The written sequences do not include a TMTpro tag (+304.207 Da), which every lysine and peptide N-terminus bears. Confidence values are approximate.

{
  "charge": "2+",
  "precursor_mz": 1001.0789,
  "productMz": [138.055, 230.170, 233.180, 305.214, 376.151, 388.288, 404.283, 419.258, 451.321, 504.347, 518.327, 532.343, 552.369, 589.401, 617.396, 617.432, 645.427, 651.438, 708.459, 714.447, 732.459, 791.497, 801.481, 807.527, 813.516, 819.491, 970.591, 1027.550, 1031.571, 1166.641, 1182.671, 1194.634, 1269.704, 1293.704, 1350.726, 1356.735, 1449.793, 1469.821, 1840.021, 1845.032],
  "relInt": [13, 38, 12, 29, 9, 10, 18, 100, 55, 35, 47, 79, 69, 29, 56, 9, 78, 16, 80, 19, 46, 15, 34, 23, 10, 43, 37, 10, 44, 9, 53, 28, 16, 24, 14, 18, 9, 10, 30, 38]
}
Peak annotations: 451.321 = y1 +K, 552.369 = y2 +T, 651.438 = y3 +V, 708.459 = y4 +G, 807.527 = y5 +V, 970.591 = y6 +Y, 1182.671 = y8 +PD, 1269.704 = y9 +S, 1356.735 = y10 +S, 1469.821 = y11 +L, 419.258 = b1 +N, 532.343 = b2 +I, 645.427 = b3 +L, 732.459 = b4 +S, 819.491 = b5 +S, 1031.571 = b7 +PD, 1194.634 = b8 +Y, 1293.704 = b9 +V, 1350.726 = b10 +G, 1449.793 = b11 +V, 714.447 = b4-H2O, 801.481 = b5-H2O, 504.347 = a2, 617.432 = a3, 791.497 = a5, 1166.641 = a8, 376.151 = internal-PDY, 305.214 = whole tag
Call: NILSSPDYVGVTK
Match confidence: 99%
Modified residues: only the fixed ones | Monoisotopic mass: 2000.1439 Da | Share of listed intensity explained: 76% | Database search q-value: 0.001 | Observed mass: 2000.143 Da | Stretches of unproven order: P6-D7

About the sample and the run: Material from Homo sapiens was analysed. The digesting enzyme was trypsin. Recorded on Q Exactive HF-X. Processing: isotope clusters collapsed and converted to charge 1; other peaks left as measured.